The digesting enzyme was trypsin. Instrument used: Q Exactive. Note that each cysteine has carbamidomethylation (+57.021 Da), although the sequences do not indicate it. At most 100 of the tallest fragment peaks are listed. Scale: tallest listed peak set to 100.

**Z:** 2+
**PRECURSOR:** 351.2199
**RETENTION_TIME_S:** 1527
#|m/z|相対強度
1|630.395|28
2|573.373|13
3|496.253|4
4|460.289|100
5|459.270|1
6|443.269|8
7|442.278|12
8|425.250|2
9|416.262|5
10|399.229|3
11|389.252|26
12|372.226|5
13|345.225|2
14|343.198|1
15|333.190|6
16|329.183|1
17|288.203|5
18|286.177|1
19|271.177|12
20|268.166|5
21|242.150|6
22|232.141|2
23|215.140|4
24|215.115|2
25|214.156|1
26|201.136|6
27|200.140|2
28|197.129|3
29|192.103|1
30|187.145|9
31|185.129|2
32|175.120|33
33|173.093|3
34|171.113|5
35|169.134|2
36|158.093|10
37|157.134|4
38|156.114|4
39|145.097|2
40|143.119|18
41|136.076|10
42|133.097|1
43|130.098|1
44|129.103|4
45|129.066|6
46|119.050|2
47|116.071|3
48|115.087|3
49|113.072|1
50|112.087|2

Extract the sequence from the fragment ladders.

The precursor at m/z 351.2199, charge 2+, has a neutral mass of 700.425 Da.

y ions: C-terminus first, starting mass water plus a proton (19.018):
y1 175.120: +156.102 = R
y2 288.203: +113.083 = L/I
y3 389.252: +101.049 = T
y4 460.289: +71.037 = A
y5 573.373: +113.084 = L/I
y6 630.395: +57.022 = G
Taking the last y ion from MH+ leaves 71.04 = A

Reading the b ions from the N-terminus, with a proton (1.007) as the start:
b? 129.066: +128.059 = perhaps Q, or A + G (order unknown)
b? 242.150: +113.084 = L/I

The matching sequence is AGIATIR, which has a calculated mass of 700.423 Da. The masses do not tell L from I, so that choice is not read from the ladders.

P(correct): 0.99
Assignments: 460.289 is y4; 175.120 is y1; 630.395 is y6; 389.252 is y3; 143.119 is GI-CO internal; 573.373 is y5; 442.278 is y4-H2O; 271.177 is y2-NH3; 158.093 is y1-NH3; 187.145 is TI-CO internal; 129.066 is b2; 242.150 is b3; 372.226 is y3-NH3; 268.166 is IAT-H2O internal; 171.113 is GI internal; 288.203 is y2; 215.140 is TI internal; 157.134 is IA-CO internal; 173.093 is AT internal; 197.129 is TI-H2O internal; 112.087 is Imm-R-NH3; 185.129 is IA internal; 145.097 is AT-CO internal; 286.177 is IAT internal; 214.156 is a3; 343.198 is GIAT internal